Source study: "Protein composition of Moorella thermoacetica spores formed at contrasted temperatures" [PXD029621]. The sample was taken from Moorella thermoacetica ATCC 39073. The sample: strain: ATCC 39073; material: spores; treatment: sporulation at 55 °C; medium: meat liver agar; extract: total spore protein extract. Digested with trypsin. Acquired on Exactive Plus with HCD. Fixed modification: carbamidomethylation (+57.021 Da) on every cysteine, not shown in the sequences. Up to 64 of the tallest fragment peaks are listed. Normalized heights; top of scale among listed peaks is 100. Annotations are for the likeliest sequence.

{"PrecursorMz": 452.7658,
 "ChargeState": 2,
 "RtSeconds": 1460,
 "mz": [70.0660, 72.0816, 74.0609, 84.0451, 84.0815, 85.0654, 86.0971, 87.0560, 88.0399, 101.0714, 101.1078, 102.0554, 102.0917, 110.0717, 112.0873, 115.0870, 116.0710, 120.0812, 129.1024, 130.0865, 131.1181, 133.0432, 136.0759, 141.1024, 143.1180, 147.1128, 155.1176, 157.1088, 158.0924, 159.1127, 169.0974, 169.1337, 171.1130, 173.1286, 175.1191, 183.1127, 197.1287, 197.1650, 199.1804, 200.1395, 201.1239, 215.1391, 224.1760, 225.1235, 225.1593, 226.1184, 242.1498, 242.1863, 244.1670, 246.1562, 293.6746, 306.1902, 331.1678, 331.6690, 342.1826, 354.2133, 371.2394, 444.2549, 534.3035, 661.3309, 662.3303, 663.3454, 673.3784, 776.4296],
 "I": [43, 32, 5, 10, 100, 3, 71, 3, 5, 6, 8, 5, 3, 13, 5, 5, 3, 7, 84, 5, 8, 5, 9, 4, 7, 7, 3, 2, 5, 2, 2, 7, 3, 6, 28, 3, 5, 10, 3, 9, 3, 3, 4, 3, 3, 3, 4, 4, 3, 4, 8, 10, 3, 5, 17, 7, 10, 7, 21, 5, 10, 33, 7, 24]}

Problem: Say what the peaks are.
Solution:
  175.1191 y1 +R
  371.2394 y3 +PV
  534.3035 y4 +Y
  663.3454 y5 +E
  776.4296 y6 +L
  242.1863 b2 +KL
  157.1088 y1-H2O
  158.0924 y1-NH3
  354.2133 y3-NH3
  224.1760 b2-H2O
  225.1593 b2-NH3
  101.1078 a1
  444.2549 parent-NH3^2+
  169.1337 int. PV-CO
  197.1287 int. PV
  70.0660 immonium P
  72.0816 immonium V
  84.0451 immonium E-H2O
  84.0815 immonium K-NH3
  86.0971 immonium L/I
  102.0554 immonium E
  112.0873 immonium R-NH3
  136.0759 immonium Y

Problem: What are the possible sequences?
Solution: KLEYPVR 99%